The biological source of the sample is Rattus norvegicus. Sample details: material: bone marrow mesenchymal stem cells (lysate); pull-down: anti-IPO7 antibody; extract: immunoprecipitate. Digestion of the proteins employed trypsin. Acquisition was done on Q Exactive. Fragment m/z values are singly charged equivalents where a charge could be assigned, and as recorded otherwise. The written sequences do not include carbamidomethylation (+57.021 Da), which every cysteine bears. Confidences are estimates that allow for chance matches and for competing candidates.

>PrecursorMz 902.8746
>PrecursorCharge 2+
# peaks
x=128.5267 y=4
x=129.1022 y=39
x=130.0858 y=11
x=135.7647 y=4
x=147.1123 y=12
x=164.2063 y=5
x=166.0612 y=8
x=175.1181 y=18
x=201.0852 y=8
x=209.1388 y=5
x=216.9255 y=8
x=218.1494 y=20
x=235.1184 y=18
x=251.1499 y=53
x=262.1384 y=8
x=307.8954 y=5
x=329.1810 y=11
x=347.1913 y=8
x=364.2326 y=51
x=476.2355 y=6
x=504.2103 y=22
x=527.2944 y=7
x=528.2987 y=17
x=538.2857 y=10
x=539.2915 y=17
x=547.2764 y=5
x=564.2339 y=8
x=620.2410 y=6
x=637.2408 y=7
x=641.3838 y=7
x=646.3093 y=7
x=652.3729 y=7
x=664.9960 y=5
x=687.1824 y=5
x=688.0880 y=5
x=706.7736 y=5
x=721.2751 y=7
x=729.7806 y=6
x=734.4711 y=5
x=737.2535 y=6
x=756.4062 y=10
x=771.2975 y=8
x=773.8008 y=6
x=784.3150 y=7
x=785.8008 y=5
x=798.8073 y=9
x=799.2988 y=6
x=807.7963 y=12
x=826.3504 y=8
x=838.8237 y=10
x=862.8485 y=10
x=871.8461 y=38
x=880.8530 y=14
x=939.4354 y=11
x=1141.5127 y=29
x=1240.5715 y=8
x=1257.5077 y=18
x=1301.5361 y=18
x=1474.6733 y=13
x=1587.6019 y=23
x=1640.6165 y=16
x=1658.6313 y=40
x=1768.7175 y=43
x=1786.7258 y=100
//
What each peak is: 147.1123 [y1 +K]; 218.1494 [y2 +A]; 347.1913 [y3 +E]; 476.2355 [y4 +E]; 547.2764 [y5 +A]; 1301.5361 [y12]; 838.8237 [y15++ +MED]; 504.2103 [b4]; 729.7806 [b13++]; 1587.6019 [b14 +E]; 1658.6313 [b15 +A]; 129.1022 [y1-H2O]; 130.0858 [y1-NH3]; 329.1810 [y3-H2O]; 1640.6165 [b15-H2O]
Candidate sequences: {"KMEDGVGCLETAEEAK plus a calcium ion in place of two protons (+37.947 Da), site not determined": "40%", "anything else": "60%"}